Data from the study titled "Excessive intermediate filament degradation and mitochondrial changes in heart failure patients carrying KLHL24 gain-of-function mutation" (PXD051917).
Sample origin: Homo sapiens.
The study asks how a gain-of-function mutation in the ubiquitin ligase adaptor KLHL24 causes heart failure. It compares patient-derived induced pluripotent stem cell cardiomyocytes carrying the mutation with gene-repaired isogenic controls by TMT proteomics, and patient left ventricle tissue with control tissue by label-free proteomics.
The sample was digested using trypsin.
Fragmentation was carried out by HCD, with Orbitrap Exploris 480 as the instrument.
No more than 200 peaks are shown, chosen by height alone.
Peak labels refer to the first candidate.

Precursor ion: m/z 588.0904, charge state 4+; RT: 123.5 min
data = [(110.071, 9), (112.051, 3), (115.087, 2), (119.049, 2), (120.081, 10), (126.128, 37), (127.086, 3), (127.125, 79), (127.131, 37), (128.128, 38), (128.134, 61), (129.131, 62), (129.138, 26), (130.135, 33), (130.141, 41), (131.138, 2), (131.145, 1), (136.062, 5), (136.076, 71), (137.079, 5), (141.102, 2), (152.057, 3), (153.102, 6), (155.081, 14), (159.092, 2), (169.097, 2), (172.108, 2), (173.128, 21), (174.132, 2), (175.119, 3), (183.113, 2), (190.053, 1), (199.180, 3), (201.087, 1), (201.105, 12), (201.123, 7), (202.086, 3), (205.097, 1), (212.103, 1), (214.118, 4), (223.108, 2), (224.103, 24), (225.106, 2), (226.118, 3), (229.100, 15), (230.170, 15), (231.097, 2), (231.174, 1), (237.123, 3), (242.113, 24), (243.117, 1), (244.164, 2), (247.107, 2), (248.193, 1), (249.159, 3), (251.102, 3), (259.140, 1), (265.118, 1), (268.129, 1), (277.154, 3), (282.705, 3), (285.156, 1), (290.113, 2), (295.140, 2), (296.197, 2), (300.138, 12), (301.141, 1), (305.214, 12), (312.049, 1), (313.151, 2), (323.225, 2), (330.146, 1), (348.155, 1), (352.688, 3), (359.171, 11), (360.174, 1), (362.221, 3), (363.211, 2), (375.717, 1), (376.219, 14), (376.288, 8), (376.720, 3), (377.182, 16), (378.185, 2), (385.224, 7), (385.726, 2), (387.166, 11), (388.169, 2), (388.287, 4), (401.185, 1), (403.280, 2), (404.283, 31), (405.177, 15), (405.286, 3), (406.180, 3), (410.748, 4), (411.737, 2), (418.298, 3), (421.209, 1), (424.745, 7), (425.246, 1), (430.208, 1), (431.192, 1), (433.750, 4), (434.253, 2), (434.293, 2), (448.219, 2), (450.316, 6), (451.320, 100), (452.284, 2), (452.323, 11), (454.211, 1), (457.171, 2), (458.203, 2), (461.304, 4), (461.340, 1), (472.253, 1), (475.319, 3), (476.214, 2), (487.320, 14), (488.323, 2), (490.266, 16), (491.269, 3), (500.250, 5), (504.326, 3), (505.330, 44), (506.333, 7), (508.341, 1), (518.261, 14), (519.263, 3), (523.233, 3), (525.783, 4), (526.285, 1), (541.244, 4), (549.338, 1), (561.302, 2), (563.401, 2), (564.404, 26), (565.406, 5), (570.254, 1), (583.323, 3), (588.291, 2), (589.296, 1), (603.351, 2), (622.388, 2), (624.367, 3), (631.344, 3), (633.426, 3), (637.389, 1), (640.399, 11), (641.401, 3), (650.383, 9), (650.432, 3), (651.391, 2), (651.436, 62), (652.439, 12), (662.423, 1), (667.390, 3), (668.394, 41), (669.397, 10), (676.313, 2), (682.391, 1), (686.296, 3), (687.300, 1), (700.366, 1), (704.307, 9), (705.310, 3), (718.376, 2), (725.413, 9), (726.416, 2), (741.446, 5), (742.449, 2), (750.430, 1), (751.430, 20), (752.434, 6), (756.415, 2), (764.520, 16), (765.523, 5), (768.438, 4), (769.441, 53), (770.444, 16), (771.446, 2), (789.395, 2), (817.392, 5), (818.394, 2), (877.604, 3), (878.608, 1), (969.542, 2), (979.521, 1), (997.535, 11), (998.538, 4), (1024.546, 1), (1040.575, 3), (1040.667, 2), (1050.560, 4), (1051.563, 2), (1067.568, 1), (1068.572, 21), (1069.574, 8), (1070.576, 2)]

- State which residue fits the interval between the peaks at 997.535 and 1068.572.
  Subtraction gives 71.037, which matches the residue mass of alanine (A) (71.037).

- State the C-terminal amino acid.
  Lysine, K.

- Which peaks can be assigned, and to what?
  126.128: reporter ion, 127.086: int. PG-CO, 127.125: reporter ion, 127.131: reporter ion, 128.128: reporter ion, 128.134: reporter ion, 129.131: reporter ion, 129.138: reporter ion, 130.135: reporter ion, 130.141: reporter ion, 131.138: reporter ion, 131.145: reporter ion, 136.076: imm Y, 137.079: imm Y isotope, 141.102: int. AP-CO, 155.081: int. PG, 169.097: int. AP, 173.128: int. IS-CO, 174.132: int. IS-CO isotope, 183.113: int. IS-H2O, 201.105: int. PM-CO, 201.123: int. IS, 223.108: int. SY-CO, 224.103: int. PGS-H2O, 225.106: int. PGS-H2O isotope, 226.118: int. APG, 229.100: int. PM, 237.123: int. TY-CO, 242.113: int. PGS, 243.117: int. PGS isotope, 247.107: int. TY-H2O, 249.159: int. YL-CO, 251.102: int. SY, 265.118: int. TY, 277.154: int. YL, 282.705: y2^2, 300.138: int. PMA, 301.141: int. PMA isotope, 305.214: whole tag, 313.151: int. APGS, 330.146: int. TPM, 376.288: a1, 401.185: int. TPMA, 404.283: b1, 405.177: int. PGSY, 405.286: b1 isotope, 406.180: int. PGSY isotope, 421.209: int. GSYL, 434.293: y1-NH3, 451.320: y1, 452.323: y1 isotope, 454.211: int. PMAPG, 487.320: b2-H2O, 488.323: b2-H2O isotope, 505.330: b2, 506.333: b2 isotope, 518.261: int. PGSYL, 519.263: int. PGSYL isotope, 541.244: int. PMAPGS, 564.404: y2, 565.406: y2 isotope, 631.344: int. PGSYLI, 633.426: y3-H2O, 640.399: a3, 641.401: a3 isotope, 650.383: b3-H2O, 651.391: b3-H2O isotope, 651.436: y3, 652.439: y3 isotope, 668.394: b3, 669.397: b3 isotope, 741.446: a4, 742.449: a4 isotope, 751.430: b4-H2O, 752.434: b4-H2O isotope, 764.520: y4, 765.523: y4 isotope, 769.441: b4, 770.444: b4 isotope, 771.446: b4 2nd isotope, 877.604: y5, 878.608: y5 isotope, 969.542: a6, 979.521: b6-H2O, 997.535: b6, 998.538: b6 isotope, 1040.575: a7, 1040.667: y6, 1050.560: b7-H2O, 1051.563: b7-H2O isotope, 1068.572: b7, 1069.574: b7 isotope, 1070.576: b7 2nd isotope

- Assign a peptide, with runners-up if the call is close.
  * [+304.2071]-VTYTPMAPGSYLISIK[+304.2071] [99%]

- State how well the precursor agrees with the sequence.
  Taking 588.0900 as the calculated m/z, the error equals +0.6 ppm.

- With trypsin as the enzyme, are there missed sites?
  None.